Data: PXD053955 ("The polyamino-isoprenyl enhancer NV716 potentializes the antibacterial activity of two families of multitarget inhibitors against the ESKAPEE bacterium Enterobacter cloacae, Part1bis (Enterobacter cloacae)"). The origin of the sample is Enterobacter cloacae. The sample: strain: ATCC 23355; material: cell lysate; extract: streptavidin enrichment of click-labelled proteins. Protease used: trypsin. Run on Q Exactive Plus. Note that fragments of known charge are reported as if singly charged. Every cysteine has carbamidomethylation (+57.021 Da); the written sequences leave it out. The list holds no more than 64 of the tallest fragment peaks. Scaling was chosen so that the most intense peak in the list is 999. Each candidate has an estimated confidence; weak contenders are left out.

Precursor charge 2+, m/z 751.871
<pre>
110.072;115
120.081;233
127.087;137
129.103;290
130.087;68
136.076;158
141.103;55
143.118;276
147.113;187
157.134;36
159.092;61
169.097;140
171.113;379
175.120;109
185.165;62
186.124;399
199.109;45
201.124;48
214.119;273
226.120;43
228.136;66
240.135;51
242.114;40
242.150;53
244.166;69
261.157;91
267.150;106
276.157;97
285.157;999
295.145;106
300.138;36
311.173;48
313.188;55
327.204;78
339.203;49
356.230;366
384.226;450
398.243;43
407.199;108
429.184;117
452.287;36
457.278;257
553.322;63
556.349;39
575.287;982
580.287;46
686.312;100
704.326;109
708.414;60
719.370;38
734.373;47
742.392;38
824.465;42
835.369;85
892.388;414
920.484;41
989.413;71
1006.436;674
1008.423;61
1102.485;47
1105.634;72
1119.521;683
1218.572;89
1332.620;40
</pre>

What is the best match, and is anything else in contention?
1) AVNVINGMEPAMEK	99%

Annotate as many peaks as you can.
y1 = 147.113, y2 = 276.157, y3 = 407.199, y5 = 575.287, y6 = 704.326, y7 = 835.369, y8 = 892.388, y9 = 1006.436, y10 = 1119.521, y12 = 1332.620, b2 = 171.113, b3 = 285.157, b4 = 384.226, y1-H2O = 129.103, y1-NH3 = 130.087, y6-H2O = 686.312, y9-NH3 = 989.413, y10-NH3 = 1102.485, b3-H2O = 267.150, a2 = 143.118, a4 = 356.230, PA-CO internal = 141.103, PA internal = 169.097, VN-CO internal = 186.124, VN internal = 214.119, IN internal = 228.136, PAM internal = 300.138, VNV internal = 313.188, NVI internal = 327.204, MEPA internal = 429.184

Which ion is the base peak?
Ion b3 is the peak at m/z 285.157: the first 3 residues (AVN), charge 1+.

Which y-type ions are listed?
y1, y2, y3, y5, y6, y7, y8, y9, y10 and y12.

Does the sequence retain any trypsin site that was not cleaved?
No, none.

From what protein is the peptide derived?
Protein translocase subunit SecA (secA, A0A7H8UA19), residues 24 to 37.